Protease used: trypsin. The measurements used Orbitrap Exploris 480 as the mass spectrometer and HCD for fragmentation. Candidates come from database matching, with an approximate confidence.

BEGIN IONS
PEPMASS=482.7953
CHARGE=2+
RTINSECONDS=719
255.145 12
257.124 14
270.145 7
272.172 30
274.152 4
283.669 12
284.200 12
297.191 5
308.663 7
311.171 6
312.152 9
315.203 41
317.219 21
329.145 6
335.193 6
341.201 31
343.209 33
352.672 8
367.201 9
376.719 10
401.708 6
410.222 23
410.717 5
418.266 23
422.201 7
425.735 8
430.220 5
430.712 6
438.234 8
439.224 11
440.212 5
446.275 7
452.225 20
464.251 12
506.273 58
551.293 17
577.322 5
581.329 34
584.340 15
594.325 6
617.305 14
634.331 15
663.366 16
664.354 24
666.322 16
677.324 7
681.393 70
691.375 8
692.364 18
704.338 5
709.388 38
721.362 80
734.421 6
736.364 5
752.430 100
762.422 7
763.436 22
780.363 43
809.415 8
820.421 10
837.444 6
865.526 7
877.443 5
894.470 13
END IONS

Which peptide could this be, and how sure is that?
{"VIAPTPAPAK": "confident"}

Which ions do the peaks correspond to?
y3: 315.203
y6: 584.340
y7: 681.393
y7++: 341.201
y8: 752.430
y8++: 376.719
b3: 284.200
y3-H2O: 297.191
y6-H2O++: 283.669
y8-H2O: 734.421
int(APT): 270.145
int(APTP): 367.201
int(PTPAP): 464.251
Likely interfering peptide: AGQQYTLGK (2+, m/z 483.26): b3 257.124, y3 317.219, y4 418.266, y5 581.329, y6 709.388, y7 837.444, y8 894.470